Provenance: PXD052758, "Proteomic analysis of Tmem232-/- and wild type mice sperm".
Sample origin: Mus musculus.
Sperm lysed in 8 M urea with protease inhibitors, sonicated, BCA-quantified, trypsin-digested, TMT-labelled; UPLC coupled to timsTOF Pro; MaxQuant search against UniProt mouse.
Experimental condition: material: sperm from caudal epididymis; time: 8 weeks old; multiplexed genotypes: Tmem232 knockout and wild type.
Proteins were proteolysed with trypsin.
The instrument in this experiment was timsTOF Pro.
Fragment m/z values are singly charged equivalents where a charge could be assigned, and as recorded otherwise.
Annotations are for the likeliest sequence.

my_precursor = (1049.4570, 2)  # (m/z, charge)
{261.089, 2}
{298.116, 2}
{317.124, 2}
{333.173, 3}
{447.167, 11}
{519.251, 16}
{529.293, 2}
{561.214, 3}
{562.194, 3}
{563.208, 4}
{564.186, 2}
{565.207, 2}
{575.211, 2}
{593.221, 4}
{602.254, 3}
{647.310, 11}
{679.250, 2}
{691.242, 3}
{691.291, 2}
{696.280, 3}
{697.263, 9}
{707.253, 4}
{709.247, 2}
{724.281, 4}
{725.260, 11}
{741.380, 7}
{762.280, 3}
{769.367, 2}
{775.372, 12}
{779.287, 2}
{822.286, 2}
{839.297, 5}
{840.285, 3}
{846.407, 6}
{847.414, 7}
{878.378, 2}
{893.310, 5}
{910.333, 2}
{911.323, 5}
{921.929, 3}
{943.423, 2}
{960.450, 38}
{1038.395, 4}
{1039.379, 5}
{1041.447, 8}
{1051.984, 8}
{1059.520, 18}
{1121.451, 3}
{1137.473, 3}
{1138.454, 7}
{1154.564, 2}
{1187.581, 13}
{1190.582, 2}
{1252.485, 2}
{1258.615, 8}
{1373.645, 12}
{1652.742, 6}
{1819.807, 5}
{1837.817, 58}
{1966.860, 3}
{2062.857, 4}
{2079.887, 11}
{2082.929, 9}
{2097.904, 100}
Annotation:
261.089	b2
333.173	y3
447.167	b3
519.251	y4
562.194	b4
647.310	y5
697.263	a5
707.253	b5-18
725.260	b5
775.372	y6
822.286	b6-18
840.285	b6
846.407	y7
893.310	b7-18
911.323	b7
943.423	y8-17
960.450	y8
1039.379	b8
1059.520	y9
1138.454	b9
1187.581	y10
1252.485	b10
1258.615	y11
1373.645	y12
1819.807	y15-18
1837.817	y15
1966.860	y16
2097.904	precursor
Peptide candidates:
* MEWN[Deamidated]YDAQVNAQQWADK | high, 98%
Modified residues: deamidation on N4
Formula: C92H128N24O31S
Calculated monoisotopic mass: 2096.8898 Da
Precursor error: +4.6 ppm
Bond coverage: 14 of 16
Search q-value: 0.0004
Observed mass: 2096.899 Da
Order not fixed by the main ion series: A15-K17